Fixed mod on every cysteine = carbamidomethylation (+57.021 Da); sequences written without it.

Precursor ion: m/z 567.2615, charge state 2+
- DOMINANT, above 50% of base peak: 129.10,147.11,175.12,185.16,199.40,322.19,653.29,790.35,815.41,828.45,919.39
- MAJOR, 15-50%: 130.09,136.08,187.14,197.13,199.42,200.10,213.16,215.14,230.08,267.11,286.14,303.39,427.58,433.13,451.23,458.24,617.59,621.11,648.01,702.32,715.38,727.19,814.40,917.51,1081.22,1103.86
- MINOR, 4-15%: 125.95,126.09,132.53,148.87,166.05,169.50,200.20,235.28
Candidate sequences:
#1 LTEHSDEFR	high, 99%
PTMs: none
Formula: C48H72N14O18
Mass error: -5.7 ppm
Bonds covered: 6 of 8
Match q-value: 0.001
Annotation: 175.12 y1; 322.19 y2; 451.23 y3; 653.29 y5; 790.35 y6; 919.39 y7; 215.14 b2; 197.13 b2-H2O; 187.14 a2

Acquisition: The sample originates from Schistosoma mansoni. Sample details: material: esophageal fragment of adult worm; time: adult, 45 days after mouse infection. For digestion, trypsin was used. Analysis was carried out on Q Exactive HF.